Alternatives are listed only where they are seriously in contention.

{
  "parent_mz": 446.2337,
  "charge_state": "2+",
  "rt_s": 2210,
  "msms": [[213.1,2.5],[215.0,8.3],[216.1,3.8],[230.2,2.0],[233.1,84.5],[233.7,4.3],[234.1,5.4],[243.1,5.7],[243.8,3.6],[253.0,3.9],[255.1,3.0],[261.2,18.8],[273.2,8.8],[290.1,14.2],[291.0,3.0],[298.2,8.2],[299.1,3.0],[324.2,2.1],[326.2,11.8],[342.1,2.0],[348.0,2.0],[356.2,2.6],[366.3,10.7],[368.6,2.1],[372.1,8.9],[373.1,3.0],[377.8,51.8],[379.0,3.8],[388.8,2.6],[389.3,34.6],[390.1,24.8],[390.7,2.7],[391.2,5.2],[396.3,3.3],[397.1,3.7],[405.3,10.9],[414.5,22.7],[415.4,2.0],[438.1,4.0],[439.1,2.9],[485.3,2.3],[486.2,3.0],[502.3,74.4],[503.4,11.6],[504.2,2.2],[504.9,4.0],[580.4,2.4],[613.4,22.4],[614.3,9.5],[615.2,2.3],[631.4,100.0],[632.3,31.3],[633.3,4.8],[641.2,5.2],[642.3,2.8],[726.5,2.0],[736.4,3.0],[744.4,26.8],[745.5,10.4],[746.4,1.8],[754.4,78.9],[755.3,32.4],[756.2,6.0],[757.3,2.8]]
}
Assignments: y2+ +DR (290.1), y3+ +V (389.3), y4+ +I (502.3), y5+ +E (631.4), y6+ +L (744.4), b2+ +M[Oxidation]L (261.2), y2-NH3+ (273.2), y5-H2O+ (613.4), a2+ (233.1), b3-H2O+ or y3-NH3+ (372.1), y5+ iso1 (632.3), y6+ iso1 (745.5)
Sequences that fit:
* M[Oxidation]LEIVDR (prob. 0.85)
* MEKLENK (prob. 0.10)
Another sequence also explains some of the peaks.
Elemental formula: C37H66N10O13S

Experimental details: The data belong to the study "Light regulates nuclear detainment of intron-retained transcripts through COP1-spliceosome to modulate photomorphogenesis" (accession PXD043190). Sampled organism(s): Arabidopsis thaliana. Experimental condition: genotype: DCS6 overexpression (YFP tag); treatment: immunoprecipitation bait DCS6 (YFP tag). Digestion of the proteins employed trypsin. The spectra come from Orbitrap Fusion, and fragmentation was by HCD. Fragment tolerance: 0.5 m/z.